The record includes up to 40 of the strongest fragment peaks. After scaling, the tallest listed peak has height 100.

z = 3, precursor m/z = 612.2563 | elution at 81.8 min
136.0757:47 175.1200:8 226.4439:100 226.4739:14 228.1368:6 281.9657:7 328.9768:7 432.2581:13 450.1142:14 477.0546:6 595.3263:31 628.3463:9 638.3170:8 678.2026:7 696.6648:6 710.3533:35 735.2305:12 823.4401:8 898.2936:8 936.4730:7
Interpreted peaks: imm Y = 136.0757, y_1 = 175.1200, internal NL = 228.1368, y_4 = 432.2581, b_3 = 450.1142, y_5 = 595.3263, b_5 = 678.2026, y_6 = 710.3533, b_6 = 735.2305, y_7 = 823.4401, b_7 = 898.2936
Putative IDs:
#1 C(cam)EC(cam)PMGYNLDYTGVR (0.99)
PTMs: carbamidomethylation on C1 and carbamidomethylation on C3 | Formula: C76H115N21O26S3 | Calculated mass: 1833.7484 Da | Mass error: -0.7 ppm | Share of listed intensity explained: 53% | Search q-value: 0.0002 | From protein: Fibrillin-2 (FBN2, P35556) | Protein's organism: Homo sapiens | Precursor neutral mass: 1833.747 Da | Order not shown by the fragments: C1-C3, P4-M5, T12-V14

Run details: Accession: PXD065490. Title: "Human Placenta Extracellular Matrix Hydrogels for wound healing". Organism: Homo sapiens. The proteins had been digested by trypsin. MS/MS acquired on Orbitrap Exploris 480.